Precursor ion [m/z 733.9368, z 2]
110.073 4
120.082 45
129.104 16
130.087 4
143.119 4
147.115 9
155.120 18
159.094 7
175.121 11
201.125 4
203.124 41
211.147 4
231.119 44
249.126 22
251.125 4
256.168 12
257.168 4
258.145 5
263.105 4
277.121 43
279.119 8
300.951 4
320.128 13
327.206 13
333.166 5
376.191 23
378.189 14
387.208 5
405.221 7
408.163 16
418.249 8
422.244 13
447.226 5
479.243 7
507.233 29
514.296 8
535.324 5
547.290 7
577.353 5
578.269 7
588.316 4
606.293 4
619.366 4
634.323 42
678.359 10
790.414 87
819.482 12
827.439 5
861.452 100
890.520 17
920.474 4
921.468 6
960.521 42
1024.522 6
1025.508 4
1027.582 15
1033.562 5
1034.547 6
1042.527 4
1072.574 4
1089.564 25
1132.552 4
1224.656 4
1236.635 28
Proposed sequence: AALALHATVSPFIR (confidence 0.99)
Mass error: +12.6 ppm | Cleavages seen: 7 of 13 | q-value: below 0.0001 | Neutral mass: 1465.859 Da | Order taken from the database: A1-L3, T8-V9, S10-I13
Fragment assignments: 175.121: y1; 619.366: y5; 819.482: y7; 890.520: y8; 1027.582: y9; 514.296: y9++; 256.168: b3; 327.206: b4; 577.353: b6; 418.249: y3-NH3; 110.073: imm(H); 120.082: imm(F)
Looks chimeric with: VMFEVAGVSEATAR, 2+, precursor 733.88. Ions: 231.119: b2; 378.189: b3; 507.233: b4; 547.290: y5; 634.323: y6; 790.414: y8; 861.452: y9; 960.521: y10; 1089.564: y11; 1236.635: y12

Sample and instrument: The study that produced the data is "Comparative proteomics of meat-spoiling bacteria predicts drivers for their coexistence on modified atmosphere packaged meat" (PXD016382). Conditions of this sample: material: bacterial cells; medium: meat simulation medium; time: exponential growth phase. The peptides result from digestion with trypsin. Fragmentation was carried out by HCD, with Q Exactive HF-X as the instrument.